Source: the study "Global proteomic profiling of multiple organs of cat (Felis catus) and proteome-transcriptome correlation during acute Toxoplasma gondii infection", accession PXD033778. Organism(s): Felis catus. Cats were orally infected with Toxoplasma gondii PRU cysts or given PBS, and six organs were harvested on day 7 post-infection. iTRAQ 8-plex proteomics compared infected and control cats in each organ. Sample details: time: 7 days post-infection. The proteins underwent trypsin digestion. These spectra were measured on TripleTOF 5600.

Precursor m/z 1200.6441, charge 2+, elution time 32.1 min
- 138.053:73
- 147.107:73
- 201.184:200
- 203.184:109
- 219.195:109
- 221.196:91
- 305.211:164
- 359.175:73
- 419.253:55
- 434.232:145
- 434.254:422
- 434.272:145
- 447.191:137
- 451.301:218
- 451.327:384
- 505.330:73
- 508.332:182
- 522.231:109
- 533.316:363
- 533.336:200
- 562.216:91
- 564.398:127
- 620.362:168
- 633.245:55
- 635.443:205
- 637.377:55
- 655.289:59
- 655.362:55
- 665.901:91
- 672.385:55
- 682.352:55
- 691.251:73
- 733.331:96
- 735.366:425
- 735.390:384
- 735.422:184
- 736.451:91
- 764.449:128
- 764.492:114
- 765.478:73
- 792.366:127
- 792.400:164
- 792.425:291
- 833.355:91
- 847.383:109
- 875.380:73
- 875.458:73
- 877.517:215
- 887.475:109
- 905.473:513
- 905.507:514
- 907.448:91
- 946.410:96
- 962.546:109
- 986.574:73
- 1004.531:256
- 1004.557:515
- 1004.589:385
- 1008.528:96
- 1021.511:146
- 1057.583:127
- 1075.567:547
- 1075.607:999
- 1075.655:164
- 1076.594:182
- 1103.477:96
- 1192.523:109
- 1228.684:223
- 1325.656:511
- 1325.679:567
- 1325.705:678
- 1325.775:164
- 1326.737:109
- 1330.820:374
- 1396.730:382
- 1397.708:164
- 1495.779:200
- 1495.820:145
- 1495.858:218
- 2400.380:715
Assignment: [iTRAQ8plex]-EVSDGIVAPGYEDEALK[iTRAQ8plex], secure
Formula: C92[13C]14H170N24[15N]2O36 | Calculated monoisotopic mass: 2399.2681 Da | Bonds covered: 12 of 16 | Protein: Bifunctional purine biosynthesis protein ATIC (ATIC, A0ABI7ZRX7) | Species: Felis catus
Labelled peaks: 305.211 = cleaved tag, 434.254 = b1, 447.191 = PGYE internal, 451.327 = y1, 505.330 = a2, 533.316 = b2, 562.216 = PGYED internal, 564.398 = y2, 620.362 = b3, 635.443 = y3, 735.390 = b4, 764.492 = y4, 792.400 = b5, 887.475 = b6-H2O, 905.473 = b6, 1004.557 = b7, 1057.583 = b8-H2O, 1075.607 = b8, 1325.679 = y9, 1396.730 = y10, 1495.779 = y11